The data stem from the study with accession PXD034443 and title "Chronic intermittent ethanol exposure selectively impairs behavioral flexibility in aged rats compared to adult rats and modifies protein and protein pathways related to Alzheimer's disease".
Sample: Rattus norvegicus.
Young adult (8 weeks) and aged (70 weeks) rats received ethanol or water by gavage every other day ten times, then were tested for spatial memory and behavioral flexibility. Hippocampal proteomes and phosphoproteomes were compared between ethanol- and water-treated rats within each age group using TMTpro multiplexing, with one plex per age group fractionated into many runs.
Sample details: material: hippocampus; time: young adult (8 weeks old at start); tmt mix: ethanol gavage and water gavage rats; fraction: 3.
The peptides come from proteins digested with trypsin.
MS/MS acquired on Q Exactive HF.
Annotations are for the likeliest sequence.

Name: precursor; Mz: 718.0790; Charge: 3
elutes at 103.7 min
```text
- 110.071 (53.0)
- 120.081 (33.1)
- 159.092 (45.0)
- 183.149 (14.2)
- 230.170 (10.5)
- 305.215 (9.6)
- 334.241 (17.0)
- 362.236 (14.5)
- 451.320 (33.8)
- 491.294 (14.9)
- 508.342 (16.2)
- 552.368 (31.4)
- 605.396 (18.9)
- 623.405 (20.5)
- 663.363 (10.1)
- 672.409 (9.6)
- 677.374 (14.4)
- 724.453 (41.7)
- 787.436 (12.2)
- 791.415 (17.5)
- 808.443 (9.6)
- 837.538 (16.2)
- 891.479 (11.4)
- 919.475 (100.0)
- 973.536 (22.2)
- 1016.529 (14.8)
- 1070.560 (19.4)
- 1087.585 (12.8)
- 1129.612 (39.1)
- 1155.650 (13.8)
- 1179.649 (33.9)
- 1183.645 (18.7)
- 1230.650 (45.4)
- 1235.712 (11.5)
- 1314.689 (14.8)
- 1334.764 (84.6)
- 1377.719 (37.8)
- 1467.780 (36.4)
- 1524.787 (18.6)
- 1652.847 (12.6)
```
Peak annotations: 451.320 (y1), 552.368 (y2), 623.405 (y3), 724.453 (y4), 837.538 (y5), 491.294 (b1), 677.374 (b2), 791.415 (b4), 919.475 (b5), 1016.529 (b6), 1129.612 (b7), 605.396 (y3-H2O), 672.409 (y9-H2O++), 891.479 (a5), 159.092 (W immonium), 305.215 (intact tag)
Sequence: [+304.2071]-WWGGQPLWITATK[+304.2071] - 99%
Mods: a TMTpro tag on the N-terminus and a TMTpro tag on K13
Formula: C92[13C]14H156N20[15N]4O23
Theoretical neutral mass: 2151.2126 Da
Mass error: +1.2 ppm
Intensity explained: 43%
Bond coverage: 11 of 12
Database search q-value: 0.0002
Protein's organism: Rattus norvegicus